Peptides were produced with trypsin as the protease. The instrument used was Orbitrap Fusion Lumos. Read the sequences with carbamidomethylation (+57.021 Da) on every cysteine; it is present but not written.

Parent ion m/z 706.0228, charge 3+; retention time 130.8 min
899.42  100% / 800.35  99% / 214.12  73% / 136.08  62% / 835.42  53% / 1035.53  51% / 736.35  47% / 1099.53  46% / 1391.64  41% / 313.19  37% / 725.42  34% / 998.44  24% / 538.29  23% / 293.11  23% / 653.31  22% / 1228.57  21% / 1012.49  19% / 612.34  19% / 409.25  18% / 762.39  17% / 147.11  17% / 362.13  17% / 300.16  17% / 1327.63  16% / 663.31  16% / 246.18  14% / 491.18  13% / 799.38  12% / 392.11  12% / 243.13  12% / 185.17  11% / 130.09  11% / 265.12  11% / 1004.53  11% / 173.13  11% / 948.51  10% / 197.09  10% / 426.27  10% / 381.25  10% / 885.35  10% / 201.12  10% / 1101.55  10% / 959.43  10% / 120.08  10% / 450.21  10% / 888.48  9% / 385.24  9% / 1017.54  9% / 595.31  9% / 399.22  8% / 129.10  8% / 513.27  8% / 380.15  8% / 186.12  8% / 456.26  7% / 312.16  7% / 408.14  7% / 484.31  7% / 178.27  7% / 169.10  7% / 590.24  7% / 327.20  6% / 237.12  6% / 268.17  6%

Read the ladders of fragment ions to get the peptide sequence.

In neutral form, the 3+ precursor at m/z 706.0228 has a mass of 2115.047 Da.

With water plus a proton (19.018) as the starting point, the y ladder from the C-terminus reads:
y1 147.11: +128.09 = K
y2 246.18: +99.07 = V
y3 409.25: +163.07 = Y
y4 538.29: +129.04 = E
y5 653.31: +115.02 = D
y6 800.35: +147.04 = M(+15.99)
y7 899.42: +99.07 = V
y8 1012.49: +113.07 = L/I
y9 1099.53: +87.04 = S
y10 1228.57: +129.04 = E
y11 1391.64: +163.07 = Y
Step from the final y ion to the whole peptide (MH+): 724.41 = an open gap

The b ions, taken from the N-terminus, build up from a proton (1.007):
b2 214.12: +213.11 = a gap that may be G + R, or N + V (this step gives no order)
b3 313.19: +99.07 = V
b4 426.27: +113.08 = L/I
b(n) 612.34: +186.07 = a gap that may be W, or A + D, or E + G (this step gives no order)
b(n) 725.42: +113.08 = L/I
b(n) 888.48: +163.06 = Y

These singly charged ions give only part of the sequence: [213.11 Da]VL[186.07 Da]LYESLVM[Oxidation]DEYVK. Any L could be I.

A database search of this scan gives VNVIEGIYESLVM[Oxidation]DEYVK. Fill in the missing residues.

213.11 Da is VN, whose residues add up to 213.111.
186.07 Da is EG, whose residues add up to 186.064.
Whole peptide: calculated 2115.045 Da, measured 2115.047.

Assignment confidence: confident, 99%
Peaks accounted for: [(129.10, "y1-H2O"), (130.09, "y1-NH3"), (136.08, "Imm-Y"), (147.11, "y1"), (173.13, "int(SL-CO)"), (186.12, "a2"), (197.09, "b2-NH3"), (201.12, "int(SL)"), (214.12, "b2"), (243.13, "int(IE)"), (246.18, "y2"), (265.12, "int(YE-CO)"), (293.11, "int(YE)"), (300.16, "int(IEG)"), (313.19, "b3"), (327.20, "int(NVI)"), (362.13, "int(YES-H2O)"), (380.15, "int(YES)"), (392.11, "int(M[Oxidation]DE)"), (399.22, "int(VIEG)"), (409.25, "y3"), (426.27, "b4"), (450.21, "y7 2+"), (491.18, "int(VM[Oxidation]DE)"), (538.29, "y4"), (595.31, "b6-NH3"), (612.34, "b6"), (653.31, "y5"), (725.42, "b7"), (736.35, "y6-CH4SO"), (800.35, "y6"), (835.42, "y7-CH4SO"), (888.48, "b8"), (899.42, "y7"), (948.51, "y8-CH4SO"), (1012.49, "y8"), (1035.53, "y9-CH4SO"), (1099.53, "y9"), (1228.57, "y10"), (1327.63, "y11-CH4SO"), (1391.64, "y11")]